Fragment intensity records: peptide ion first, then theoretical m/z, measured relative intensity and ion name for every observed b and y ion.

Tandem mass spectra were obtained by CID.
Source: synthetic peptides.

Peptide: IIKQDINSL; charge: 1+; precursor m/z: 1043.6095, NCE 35
355.27 4 b3
483.33 27 b4
598.36 32 b5
689.35 19 y6
711.44 74 b6
817.44 100 y7
825.48 49 b7
912.51 55 b8
930.53 24 y8

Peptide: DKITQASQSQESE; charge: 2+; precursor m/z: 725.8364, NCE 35
235.09 17 y2
244.13 6 b2
329.18 3 b6(2+)
357.21 15 b3
364.14 12 y3
372.70 2 b7(2+)
458.26 29 b4
492.19 13 y4
544.27 8 b10(2+)
579.23 58 y5
586.32 58 b5
608.79 36 b11(2+)
652.31 72 b12(2+)
657.36 100 b6
668.32 47 y12(2+)
707.28 67 y6
744.39 31 b7
794.32 82 y7
865.35 75 y8
872.45 68 b8
959.48 26 b9
993.41 40 y9
1087.54 49 b10
1094.46 28 y10
1207.54 14 y11
1216.58 52 b11
1303.61 4 b12

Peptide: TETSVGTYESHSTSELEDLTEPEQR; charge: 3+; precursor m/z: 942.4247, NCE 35
303.18 9 y2
432.22 2 y3
518.25 2 b5
529.27 95 y4
558.76 1 y9(2+)
615.30 2 y10(2+)
640.28 5 b12(2+)
658.32 38 y5
690.80 1 b13(2+)
723.34 2 y12(2+)
759.36 42 y6
798.84 3 b15(2+)
839.38 2 b8
855.38 12 b16(2+)
872.45 11 y7
885.91 2 y15(2+)
919.90 13 b17(2+)
929.43 1 y16(2+)
968.42 6 b9
977.41 27 b18(2+)
987.47 19 y8
993.95 3 y17(2+)
1033.96 36 b19(2+)
1055.45 2 b10
1075.48 34 y18(2+)
1084.48 36 b20(2+)
1116.52 13 y9
1126.00 3 y19(2+)
1149.00 100 b21(2+)
1154.51 19 y20(2+)
1192.51 2 b11
1197.53 3 b22(2+)
1204.05 4 y21(2+)
1229.60 3 y10
1262.05 1 b23(2+)
1279.54 1 b12
1298.09 9 y23(2+)
1326.08 3 b24(2+)
1358.64 1 y11
1380.59 2 b13
1445.68 1 y12
1467.62 1 b14
1596.67 1 b15

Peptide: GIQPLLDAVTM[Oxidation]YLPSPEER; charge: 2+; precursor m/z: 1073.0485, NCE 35
530.26 6 y4
617.29 3 y5
622.39 3 b6
714.34 100 y6
737.42 2 b7
808.46 2 b8
827.43 11 y7
907.52 6 b9
923.97 19 y16(2+)
990.49 11 y8
1008.57 3 b10
1137.52 5 y9
1155.61 5 b11
1238.57 10 y10
1318.67 12 b12
1337.64 5 y11
1408.68 4 y12
1431.76 55 b13
1523.70 6 y13
1528.81 2 b14
1615.84 4 b15
1636.79 2 y14
1846.93 2 y16
1970.98 2 b18

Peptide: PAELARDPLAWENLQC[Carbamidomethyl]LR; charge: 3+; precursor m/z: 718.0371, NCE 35
288.20 10 y2
288.65 1 y4(2+)
298.14 13 b3
345.19 3 y5(2+)
377.20 6 b7(2+)
402.21 7 y6(2+)
411.22 9 b4
425.72 1 b8(2+)
448.23 54 y3
466.73 5 y7(2+)
482.26 31 b5
517.79 57 b10(2+)
559.77 42 y8(2+)
576.29 76 y4
595.29 14 y9(2+)
610.82 60 b11(2+)
638.36 14 b6
651.83 8 y10(2+)
675.35 100 b12(2+)
689.38 39 y5
700.36 64 y11(2+)
732.37 33 b13(2+)
753.39 26 b7
757.87 4 y12(2+)
788.91 61 b14(2+)
803.42 84 y6
835.93 8 y13(2+)
850.44 6 b8
852.94 45 b15(2+)
871.44 20 y14(2+)
927.99 26 y15(2+)
932.46 51 y7
963.53 26 b9
989.50 35 b17(2+)
992.51 56 y16(2+)
1028.03 19 y17(2+)
1034.56 68 b10
1118.54 25 y8
1189.58 10 y9
1220.64 11 b11
1349.68 5 b12
1399.72 2 y11

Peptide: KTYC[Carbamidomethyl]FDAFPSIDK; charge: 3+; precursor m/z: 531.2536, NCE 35
262.14 1 y2
280.16 29 y5(2+)
353.69 12 y6(2+)
389.21 5 y7(2+)
393.21 1 b3
408.17 12 b6(2+)
443.69 16 b7(2+)
446.72 3 y8(2+)
462.26 5 y4
517.23 85 b8(2+)
520.26 2 y9(2+)
553.24 5 b4
559.31 100 y5
565.75 3 b9(2+)
609.27 2 b10(2+)
665.81 2 b11(2+)
700.31 2 b5
706.38 14 y6
723.32 2 b12(2+)
732.33 1 y12(2+)
777.41 8 y7
815.34 5 b6
886.38 15 b7
892.44 3 y8
1033.44 10 b8

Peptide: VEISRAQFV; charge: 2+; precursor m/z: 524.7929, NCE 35
229.12 43 b2
265.15 49 y2
342.20 9 b3
393.21 14 y3
410.74 32 y7(2+)
429.23 4 b4
464.25 8 y4
466.25 72 b8(2+)
475.26 7 y8(2+)
585.34 17 b5
620.35 8 y5
656.37 15 b6
707.38 39 y6
784.43 91 b7
820.47 100 y7
931.50 12 b8
949.51 5 y8

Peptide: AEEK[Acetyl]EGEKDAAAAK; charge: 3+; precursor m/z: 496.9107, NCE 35
201.09 16 b2
330.13 2 b3
337.70 1 y7(2+)
360.22 2 y4
430.73 9 y9(2+)
431.26 6 y5
472.22 4 b8(2+)
529.74 2 b9(2+)
546.29 2 y6
565.25 2 b10(2+)
580.30 24 y11(2+)
600.77 2 b11(2+)
629.28 3 b5
636.29 13 b12(2+)
644.82 100 y12(2+)
671.81 2 b13(2+)
686.30 2 b6
709.34 17 y13(2+)

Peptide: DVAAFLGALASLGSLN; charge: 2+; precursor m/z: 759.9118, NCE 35
215.10 2 b2
246.14 4 y2
286.14 11 b3
333.18 6 y3
357.18 22 b4
390.20 18 y4
503.28 21 y5
504.25 36 b5
590.31 70 y6
617.33 45 b6
661.35 58 y7
674.35 13 b7
745.39 57 b8
774.44 44 y8
845.47 8 y9
858.47 83 b9
902.49 43 y10
929.51 100 b10
1015.58 47 y11
1016.54 46 b11
1129.63 21 b12
1162.65 33 y12
1186.65 25 b13
1233.68 6 y13
1273.68 17 b14
1386.76 17 b15

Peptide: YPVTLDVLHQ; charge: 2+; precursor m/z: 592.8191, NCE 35
261.12 28 b2
284.14 18 y2
360.19 22 b3
362.70 1 y6(2+)
397.22 11 y3
461.24 12 b4
462.76 6 y8(2+)
496.29 22 y4
511.29 100 y9(2+)
519.78 55 b9(2+)
574.32 15 b5
611.31 31 y5
689.35 17 b6
724.40 37 y6
788.42 5 b7
825.45 93 y7
901.50 17 b8
924.51 50 y8
1021.57 8 y9
1038.56 16 b9

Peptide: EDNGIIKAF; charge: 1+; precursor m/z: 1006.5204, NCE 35
365.22 14 y3
478.30 15 y4
529.23 12 b5
591.39 5 y5
642.31 19 b6
648.41 8 y6
762.45 38 y7
770.40 11 b7
841.44 100 b8
877.48 7 y8